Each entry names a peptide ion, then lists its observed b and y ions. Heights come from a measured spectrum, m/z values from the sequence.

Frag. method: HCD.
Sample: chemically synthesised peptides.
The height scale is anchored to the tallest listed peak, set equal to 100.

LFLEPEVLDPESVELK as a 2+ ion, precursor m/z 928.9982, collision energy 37
BEGIN PEAKS
* [147.113,7] [y1]
* [260.197,9] [y2]
* [261.160,100] [b2]
* [374.244,13] [b3]
* [389.239,8] [y3]
* [488.308,4] [y4]
* [503.286,3] [b4]
* [575.340,13] [y5]
* [704.383,3] [y6]
* [801.435,67] [y7]
* [916.462,12] [y8]
* [1029.546,11] [y9]
* [1128.615,5] [y10]
* [1257.657,2] [y11]
* [1354.710,14] [y12]
END PEAKS

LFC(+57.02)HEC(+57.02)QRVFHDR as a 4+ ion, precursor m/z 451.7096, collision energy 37
BEGIN PEAKS
* [175.119,100] [y1]
* [290.146,9] [y2]
* [427.205,12] [y3]
* [461.883,35] [y10+++]
* [515.226,14] [y11+++]
* [559.270,32] [y8++]
* [574.273,17] [y4]
* [615.779,5] [b9++]
* [623.791,73] [y9++]
* [673.342,12] [y5]
* [692.320,54] [y10++]
* [772.336,18] [y11++]
END PEAKS

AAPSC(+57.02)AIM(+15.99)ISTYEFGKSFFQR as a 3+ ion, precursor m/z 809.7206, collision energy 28
BEGIN PEAKS
* [143.081,32] [b2]
* [175.119,18] [y1]
* [240.134,9] [b3]
* [327.166,9] [b4]
* [406.724,5] [y6++]
* [435.235,16] [y7++]
* [450.246,8] [y3]
* [487.197,11] [b5]
* [508.769,27] [y8++]
* [558.234,7] [b6]
* [573.291,5] [y9++]
* [597.314,11] [y4]
* [654.822,9] [y10++]
* [671.318,8] [b7]
* [684.346,55] [y5]
* [705.346,7] [y11++]
* [748.862,65] [y12++]
* [805.404,53] [y13++]
* [812.441,9] [y6]
* [869.463,42] [y7]
* [872.408,6] [b16++]
* [878.922,100] [y14++]
* [935.464,92] [y15++]
* [970.982,86] [y16++]
* [1016.531,34] [y8]
* [1050.998,82] [y17++]
* [1062.992,25] [b19++]
* [1094.514,94] [y18++]
* [1143.040,72] [y19++]
* [1145.574,13] [y9]
* [1308.637,9] [y10]
* [1409.685,12] [y11]
* [1496.717,18] [y12]
END PEAKS

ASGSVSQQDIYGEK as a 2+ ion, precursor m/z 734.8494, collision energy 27
BEGIN PEAKS
* [147.113,6] [y1]
* [159.076,6] [b2]
* [216.098,3] [b3]
* [276.155,1] [y2]
* [303.130,11] [b4]
* [333.177,19] [y3]
* [402.198,8] [b5]
* [489.230,3] [b6]
* [496.240,25] [y4]
* [534.254,7] [y9++]
* [583.788,4] [y10++]
* [609.324,8] [y5]
* [617.289,2] [b7]
* [627.304,2] [y11++]
* [655.815,6] [y12++]
* [699.331,4] [y13++]
* [724.351,14] [y6]
* [745.348,2] [b8]
* [852.410,23] [y7]
* [860.374,2] [b9]
* [973.458,2] [b10]
* [980.468,20] [y8]
* [1067.500,100] [y9]
* [1136.522,2] [b11]
* [1166.569,20] [y10]
* [1253.601,5] [y11]
* [1310.622,6] [y12]
* [1322.586,1] [b13]
* [1397.654,1] [y13]
END PEAKS

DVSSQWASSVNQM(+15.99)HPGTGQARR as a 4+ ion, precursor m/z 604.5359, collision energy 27
BEGIN PEAKS
* [175.119,15] [y1]
* [215.103,40] [b2]
* [302.135,15] [b3]
* [389.167,7] [b4]
* [421.733,25] [y8++]
* [489.913,16] [y13+++]
* [518.923,21] [y14+++]
* [547.934,41] [y15+++]
* [563.780,18] [y10++]
* [571.613,49] [y16+++]
* [627.810,13] [y11++]
* [633.639,43] [y17+++]
* [684.831,46] [y12++]
* [703.305,13] [b6]
* [734.365,43] [y13++]
* [777.881,26] [y14++]
* [821.397,100] [y15++]
* [856.916,77] [y16++]
* [949.956,46] [y17++]
END PEAKS

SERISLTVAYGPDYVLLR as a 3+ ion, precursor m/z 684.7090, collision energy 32
BEGIN PEAKS
* [175.119,59] [y1]
* [217.082,40] [b2]
* [288.203,14] [y2]
* [394.219,6] [b7++]
* [401.287,25] [y3]
* [438.253,51] [y7++]
* [443.753,7] [b8++]
* [466.764,10] [y8++]
* [500.355,21] [y4]
* [573.299,8] [b5]
* [663.419,49] [y5]
* [686.383,23] [b6]
* [778.446,23] [y6]
* [787.431,50] [b7]
* [875.499,92] [y7]
* [886.499,46] [b8]
* [918.523,26] [y16++]
* [932.520,100] [y8]
* [957.536,79] [b9]
* [1095.583,46] [y9]
* [1120.600,23] [b10]
* [1166.620,16] [y10]
* [1177.621,16] [b11]
END PEAKS

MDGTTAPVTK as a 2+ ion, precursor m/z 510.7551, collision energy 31
BEGIN PEAKS
* [147.113,12] [y1]
* [247.075,58] [b2]
* [248.160,36] [y2]
* [304.096,16] [b3]
* [308.687,1] [y6++]
* [347.229,3] [y3]
* [405.144,7] [b4]
* [444.282,100] [y4]
* [515.319,36] [y5]
* [577.229,3] [b6]
* [616.366,62] [y6]
* [717.414,15] [y7]
* [773.350,1] [b8]
* [774.436,92] [y8]
* [889.463,87] [y9]
END PEAKS

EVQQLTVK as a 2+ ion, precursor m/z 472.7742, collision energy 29
BEGIN PEAKS
* [147.113,55] [y1]
* [229.118,16] [b2]
* [246.181,40] [y2]
* [294.689,1] [y5++]
* [347.229,79] [y3]
* [357.177,2] [b3]
* [358.719,17] [y6++]
* [408.253,6] [y7++]
* [460.313,65] [y4]
* [485.235,2] [b4]
* [588.372,86] [y5]
* [598.320,1] [b5]
* [716.430,100] [y6]
* [815.499,4] [y7]
END PEAKS